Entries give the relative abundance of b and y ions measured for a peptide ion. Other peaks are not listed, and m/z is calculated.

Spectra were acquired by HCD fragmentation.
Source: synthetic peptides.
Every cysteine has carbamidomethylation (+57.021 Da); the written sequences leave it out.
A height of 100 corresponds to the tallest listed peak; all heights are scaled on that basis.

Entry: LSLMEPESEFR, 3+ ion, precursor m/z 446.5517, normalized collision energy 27
175.119 27 y1
201.123 84 b2
314.207 14 b3
322.187 38 y2
382.682 63 y6(2+)
538.262 31 y4
667.305 27 y5
764.357 100 y6
893.400 20 y7
1024.440 12 y8

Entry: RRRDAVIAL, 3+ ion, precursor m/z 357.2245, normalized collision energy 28
132.102 57 y1
157.108 1 b2(2+)
203.139 19 y2
235.159 11 b3(2+)
292.672 9 b4(2+)
313.210 2 b2
328.191 25 b5(2+)
377.725 98 b6(2+)
434.267 100 b7(2+)
469.786 76 b8(2+)
754.443 1 b6

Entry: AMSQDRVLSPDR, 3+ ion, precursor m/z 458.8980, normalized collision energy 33
175.119 19 y1
194.103 1 y3(2+)
203.085 5 b2
290.117 1 b3
290.146 1 y2
387.199 6 y3
421.746 8 y7(2+)
474.231 8 y4
479.259 5 y8(2+)
543.289 8 y9(2+)
586.805 100 y10(2+)
587.315 61 y5
652.325 17 y11(2+)
686.383 3 y6
689.304 1 b6
788.372 2 b7

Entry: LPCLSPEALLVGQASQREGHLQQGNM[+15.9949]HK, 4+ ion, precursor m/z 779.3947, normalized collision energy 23
147.113 14 y1
211.144 25 b2
371.175 41 b3
484.259 26 b4
486.240 9 y8(2+)
571.291 25 b5
583.280 14 y10(2+)
602.271 9 y5
641.306 8 y17(3+)
674.329 49 y18(3+)
712.024 10 y19(3+)
715.369 6 b20(3+)
730.330 8 y6
753.063 17 b21(3+)
773.398 19 y21(3+)
789.881 7 y13(2+)
795.750 19 b22(3+)
797.386 7 b7
816.412 7 y22(3+)
833.397 28 y14(2+)
838.436 7 b23(3+)
848.763 62 y23(3+)
858.389 13 y7
868.423 24 b8
868.916 19 y15(2+)
877.773 53 y24(3+)
895.457 6 b25(3+)
915.468 29 y25(3+)
932.945 14 y16(2+)
961.456 100 y17(2+)
968.812 25 y26(3+)
971.473 9 y8
975.509 12 b18(2+)
981.507 44 b9
990.155 6 b27(3+)
1001.163 5 y27(3+)
1010.990 63 y18(2+)
1067.532 24 y19(2+)
1072.549 9 b20(2+)
1094.591 17 b10
1272.640 8 y23(2+)
1316.156 5 y24(2+)

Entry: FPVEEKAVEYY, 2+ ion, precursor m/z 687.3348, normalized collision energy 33
182.081 100 y1
245.128 42 b2
344.197 11 b3
345.145 66 y2
473.239 13 b4
515.266 6 b9(2+)
596.798 13 b10(2+)
602.282 15 b5
613.801 22 y10(2+)
730.377 15 b6
772.388 9 y6
801.414 17 b7
900.483 19 b8
1029.525 26 b9
1030.473 30 y8
1129.541 21 y9
1192.589 8 b10

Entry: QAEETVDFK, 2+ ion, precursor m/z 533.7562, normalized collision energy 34
147.113 32 y1
200.103 7 b2
254.642 1 y4(2+)
294.181 100 y2
305.166 1 y5(2+)
329.146 3 b3
409.208 41 y3
458.188 1 b4
508.277 16 y4
559.236 1 b5
609.324 34 y5
658.304 1 b6
738.367 20 y6
867.409 18 y7
920.400 1 b8
938.447 8 y8

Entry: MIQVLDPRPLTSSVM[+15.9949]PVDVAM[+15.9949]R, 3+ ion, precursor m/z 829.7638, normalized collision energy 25
175.119 4 y1
245.132 12 b2
373.190 38 b3
402.208 14 y7(2+)
472.259 25 b4
475.725 13 y8(2+)
492.260 8 y4
585.343 7 b5
607.287 6 y5
700.370 12 b6
803.408 60 y7
842.942 9 b15(2+)
894.461 100 y16(2+)
950.443 19 y8
951.974 12 y17(2+)
1008.516 25 y18(2+)
1049.512 5 y9
1058.050 23 y19(2+)
1122.080 17 y20(2+)
1537.841 5 b14

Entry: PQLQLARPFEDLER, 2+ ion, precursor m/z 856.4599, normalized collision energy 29
175.119 57 y1
226.119 29 b2
304.162 5 y2
339.203 12 b3
417.246 100 y3
467.261 10 b4
532.273 20 y4
580.345 6 b5
623.333 2 y10(2+)
648.341 5 b11(2+)
651.382 4 b6
687.362 5 y11(2+)
743.904 4 y12(2+)
769.404 5 b13(2+)
807.484 19 b7
807.934 5 y13(2+)
905.436 30 y7
1180.647 15 b10
1295.674 61 b11
1408.758 3 b12
1537.801 22 b13